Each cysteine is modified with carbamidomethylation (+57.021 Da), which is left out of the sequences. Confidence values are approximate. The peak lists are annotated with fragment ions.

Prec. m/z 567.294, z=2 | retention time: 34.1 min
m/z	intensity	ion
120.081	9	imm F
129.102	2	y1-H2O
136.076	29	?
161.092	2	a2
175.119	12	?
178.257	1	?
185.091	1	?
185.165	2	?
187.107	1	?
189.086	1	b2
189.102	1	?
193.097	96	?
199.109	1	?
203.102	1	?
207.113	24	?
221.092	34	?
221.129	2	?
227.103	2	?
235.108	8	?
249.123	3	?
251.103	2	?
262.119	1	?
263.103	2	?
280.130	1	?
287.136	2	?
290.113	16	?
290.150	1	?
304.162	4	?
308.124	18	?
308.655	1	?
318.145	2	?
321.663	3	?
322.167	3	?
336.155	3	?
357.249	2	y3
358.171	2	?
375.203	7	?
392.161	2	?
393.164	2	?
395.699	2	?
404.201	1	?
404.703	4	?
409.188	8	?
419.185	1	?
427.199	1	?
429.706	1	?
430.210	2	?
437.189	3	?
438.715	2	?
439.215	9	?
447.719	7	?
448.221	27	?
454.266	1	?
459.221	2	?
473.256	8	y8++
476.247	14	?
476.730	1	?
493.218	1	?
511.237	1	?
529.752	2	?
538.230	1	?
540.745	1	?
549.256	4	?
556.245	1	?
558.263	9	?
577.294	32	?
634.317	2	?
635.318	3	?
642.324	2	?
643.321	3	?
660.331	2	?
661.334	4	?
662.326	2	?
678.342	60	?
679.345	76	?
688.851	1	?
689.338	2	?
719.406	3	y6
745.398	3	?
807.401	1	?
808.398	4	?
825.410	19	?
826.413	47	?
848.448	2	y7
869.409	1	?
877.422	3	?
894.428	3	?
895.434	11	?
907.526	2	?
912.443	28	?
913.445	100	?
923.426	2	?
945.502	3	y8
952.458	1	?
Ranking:
1. TSPEFSQPLK: 0.90
Chemical formula: C51H80N12O17 | Monoisotopic mass: 1132.5764 Da | Share of listed intensity explained: 4% | Bonds covered: 4 of 9 | Organism: Mus musculus
Probable co-eluting peptide: GYSFTTTAER [z=2] - 175.119 [y1], 221.092 [b2], 304.162 [y2], 308.124 [b3], 476.247 [y4], 577.294 [y5], 678.342 [y6], 825.410 [y7], 912.443 [y8]

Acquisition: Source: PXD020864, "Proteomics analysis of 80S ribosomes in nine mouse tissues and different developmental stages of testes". Taxon: Mus musculus. The enzyme used for digestion was trypsin. The instrument was Orbitrap Fusion Lumos, and the fragmentation method was HCD.